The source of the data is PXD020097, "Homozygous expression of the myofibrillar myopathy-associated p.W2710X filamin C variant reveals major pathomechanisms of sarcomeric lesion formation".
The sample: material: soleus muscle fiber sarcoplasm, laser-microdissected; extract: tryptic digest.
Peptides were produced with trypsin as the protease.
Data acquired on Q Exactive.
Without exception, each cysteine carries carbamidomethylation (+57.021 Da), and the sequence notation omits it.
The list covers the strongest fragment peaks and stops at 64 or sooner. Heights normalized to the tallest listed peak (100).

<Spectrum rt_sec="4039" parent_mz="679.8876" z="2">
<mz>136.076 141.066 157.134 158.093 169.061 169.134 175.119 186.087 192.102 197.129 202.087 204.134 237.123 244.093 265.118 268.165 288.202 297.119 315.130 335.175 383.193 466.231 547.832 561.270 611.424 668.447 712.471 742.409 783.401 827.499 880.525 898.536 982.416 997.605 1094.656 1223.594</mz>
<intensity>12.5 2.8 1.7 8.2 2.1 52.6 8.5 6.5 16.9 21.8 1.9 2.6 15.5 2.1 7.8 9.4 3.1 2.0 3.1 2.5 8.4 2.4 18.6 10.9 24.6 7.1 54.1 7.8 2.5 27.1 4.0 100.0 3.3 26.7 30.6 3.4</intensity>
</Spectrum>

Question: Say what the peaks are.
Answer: 175.119 [y1], 288.202 [y2], 611.424 [y5], 712.471 [y6], 827.499 [y7], 898.536 [y8], 997.605 [y9], 1094.656 [y10], 547.832 [y10++], 265.118 [b2], 158.093 [y1-NH3], 880.525 [y8-H2O], 237.123 [a2], 169.134 [PV-CO internal], 197.129 [PV internal], 268.165 [PVA internal], 383.193 [PVAD internal], 136.076 [immonium Y]

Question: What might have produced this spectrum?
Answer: YTPVADTPILIR
How sure: confident, 99%
Probably mixed in: NAENAIEALKEYEPEMGK, 3+, precursor 679.33. Ions: 186.087 [b2], 204.134 [y2], 315.130 [b3], 335.175 [y3], 561.270 [y5], 982.416 [y8], 1223.594 [y10]